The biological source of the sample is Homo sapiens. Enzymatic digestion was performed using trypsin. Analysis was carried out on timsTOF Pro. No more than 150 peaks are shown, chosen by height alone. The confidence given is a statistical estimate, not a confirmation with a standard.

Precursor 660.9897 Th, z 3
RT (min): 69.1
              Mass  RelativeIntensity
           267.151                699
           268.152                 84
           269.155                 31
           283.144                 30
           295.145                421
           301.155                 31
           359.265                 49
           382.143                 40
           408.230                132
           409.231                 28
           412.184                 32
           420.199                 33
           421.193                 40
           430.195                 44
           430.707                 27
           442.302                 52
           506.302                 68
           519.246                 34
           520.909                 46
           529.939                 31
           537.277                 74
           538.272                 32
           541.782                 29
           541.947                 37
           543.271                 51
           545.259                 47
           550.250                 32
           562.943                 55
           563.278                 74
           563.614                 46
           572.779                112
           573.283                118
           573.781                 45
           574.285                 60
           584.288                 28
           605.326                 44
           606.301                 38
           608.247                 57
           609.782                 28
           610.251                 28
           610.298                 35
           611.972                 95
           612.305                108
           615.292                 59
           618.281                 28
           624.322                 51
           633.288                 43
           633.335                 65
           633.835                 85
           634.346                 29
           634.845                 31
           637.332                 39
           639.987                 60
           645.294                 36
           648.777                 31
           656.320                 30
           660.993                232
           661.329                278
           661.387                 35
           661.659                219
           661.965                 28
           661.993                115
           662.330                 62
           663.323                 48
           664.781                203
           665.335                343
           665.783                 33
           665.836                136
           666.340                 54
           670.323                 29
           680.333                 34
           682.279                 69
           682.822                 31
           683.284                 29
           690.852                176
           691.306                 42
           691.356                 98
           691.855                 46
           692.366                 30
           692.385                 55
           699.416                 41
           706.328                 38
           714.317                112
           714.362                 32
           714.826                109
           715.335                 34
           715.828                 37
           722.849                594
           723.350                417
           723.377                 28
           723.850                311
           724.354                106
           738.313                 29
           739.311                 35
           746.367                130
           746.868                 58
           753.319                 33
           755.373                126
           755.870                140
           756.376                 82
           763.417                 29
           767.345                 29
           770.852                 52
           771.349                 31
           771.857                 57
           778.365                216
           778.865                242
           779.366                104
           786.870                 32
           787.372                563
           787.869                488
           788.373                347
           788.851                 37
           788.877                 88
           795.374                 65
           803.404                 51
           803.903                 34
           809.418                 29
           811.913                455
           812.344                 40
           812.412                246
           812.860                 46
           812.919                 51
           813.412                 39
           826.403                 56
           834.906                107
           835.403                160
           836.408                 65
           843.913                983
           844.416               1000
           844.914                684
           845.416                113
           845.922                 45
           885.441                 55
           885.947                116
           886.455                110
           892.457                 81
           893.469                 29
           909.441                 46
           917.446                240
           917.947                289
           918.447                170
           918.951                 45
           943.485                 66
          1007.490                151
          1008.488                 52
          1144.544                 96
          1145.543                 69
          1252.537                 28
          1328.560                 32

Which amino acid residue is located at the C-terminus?
It is lysine (K).

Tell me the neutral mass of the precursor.
1979.947 Da. Working: subtract the proton mass 1.00728 from the m/z, then multiply by 3.

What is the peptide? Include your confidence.
FFLEN(+0.98)GKHDEAWM(+15.99)VLK (prob. 99%)

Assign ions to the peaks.
267.151 a2, 268.152 a2 M+1, 269.155 a2 M+2, 295.145 b2, 359.265 y3, 408.230 b3, 409.231 b3 M+1, 430.195 internal EN(+0.98)GK, 442.302 y4-CH4SO, 506.302 y4, 537.277 b4, 545.259 b9²⁺, 562.943 y14³⁺, 563.278 y14³⁺ M+1, 563.614 y14³⁺ M+2, 572.779 y9²⁺, 573.283 y9²⁺ M+1, 573.781 y9²⁺ M+2, 574.285 y9²⁺ M+3, 609.782 b10²⁺, 611.972 y15³⁺, 612.305 y15³⁺ M+1, 633.335 y11-CH4SO²⁺, 633.835 y11-CH4SO²⁺ M+1, 645.294 b11²⁺, 660.993 p³⁺, 661.329 p³⁺ M+1, 661.659 p³⁺ M+2, 661.993 p³⁺ M+3, 665.335 y11²⁺, 665.836 y11²⁺ M+1, 666.340 y11²⁺ M+2, 690.852 y12-CH4SO²⁺, 691.306 b6-H2O, 691.356 y12-CH4SO²⁺ M+1, 691.855 y12-CH4SO²⁺ M+2, 692.385 y5, 699.416 y6-CH4SO, 722.849 y12²⁺, 723.350 y12²⁺ M+1, 723.850 y12²⁺ M+2, 724.354 y12²⁺ M+3, 755.373 y13-CH4SO²⁺, 755.870 y13-CH4SO²⁺ M+1, 756.376 y13-CH4SO²⁺ M+2, 763.417 y6, 778.365 y13-H2O²⁺, 778.865 y13-NH3²⁺, 779.366 y13-NH3²⁺ M+1, 787.372 y13²⁺, 787.869 y13²⁺ M+1, 788.373 y13²⁺ M+2, 788.877 y13²⁺ M+3, 811.913 y14-CH4SO²⁺, 812.412 y14-CH4SO²⁺ M+1, 812.919 y14-CH4SO²⁺ M+2, 834.906 y14-H2O²⁺, 835.403 y14-NH3²⁺, 843.913 y14²⁺, 844.416 y14²⁺ M+1, 844.914 y14²⁺ M+2, 845.416 y14²⁺ M+3, 892.457 y7, 917.446 y15²⁺, 917.947 y15²⁺ M+1, 918.447 y15²⁺ M+2, 918.951 y15²⁺ M+3, 943.485 y8-CH4SO, 1007.490 y8, 1008.488 y8 M+1, 1144.544 y9, 1145.543 y9 M+1